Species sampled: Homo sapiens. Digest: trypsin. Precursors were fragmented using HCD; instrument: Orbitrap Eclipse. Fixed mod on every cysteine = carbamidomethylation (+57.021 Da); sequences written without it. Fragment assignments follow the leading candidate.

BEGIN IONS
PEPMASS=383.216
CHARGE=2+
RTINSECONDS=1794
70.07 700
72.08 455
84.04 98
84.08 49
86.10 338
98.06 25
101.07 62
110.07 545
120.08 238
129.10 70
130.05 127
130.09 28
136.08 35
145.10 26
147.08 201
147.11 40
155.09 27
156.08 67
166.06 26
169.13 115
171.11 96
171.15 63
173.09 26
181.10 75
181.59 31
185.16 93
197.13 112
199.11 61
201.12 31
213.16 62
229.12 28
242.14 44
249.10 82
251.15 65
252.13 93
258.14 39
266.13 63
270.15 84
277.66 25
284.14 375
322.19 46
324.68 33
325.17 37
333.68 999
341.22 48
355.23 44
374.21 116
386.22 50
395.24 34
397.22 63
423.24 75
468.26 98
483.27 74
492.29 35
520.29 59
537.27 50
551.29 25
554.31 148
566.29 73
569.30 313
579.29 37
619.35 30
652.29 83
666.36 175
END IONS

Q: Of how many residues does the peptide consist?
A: The peptide is 7 residues long.

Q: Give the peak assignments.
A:
147.08 → y1
284.14 → y2
397.22 → y3
468.26 → y4
569.30 → y5
666.36 → y6
333.68 → y6++
197.13 → b2
619.35 → b6
130.05 → y1-NH3
266.13 → y2-H2O
551.29 → y5-H2O
324.68 → y6-H2O++
325.17 → y6-NH3++
169.13 → a2
374.21 → parent-H2O++
145.10 → int(TA-CO)
171.11 → int(PT-CO)
173.09 → int(TA)
181.10 → int(PT-H2O)
199.11 → int(PT)
251.15 → int(IH)
252.13 → int(PTA-H2O)
270.15 → int(PTA)
322.19 → int(AIH)
423.24 → int(TAIH)
520.29 → int(PTAIH)
70.07 → Imm-P
72.08 → Imm-V
84.04 → Imm-Q-NH3
86.10 → Imm-L/I
101.07 → Imm-Q
110.07 → Imm-H

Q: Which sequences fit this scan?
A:
1. VPTAIHQ - 99%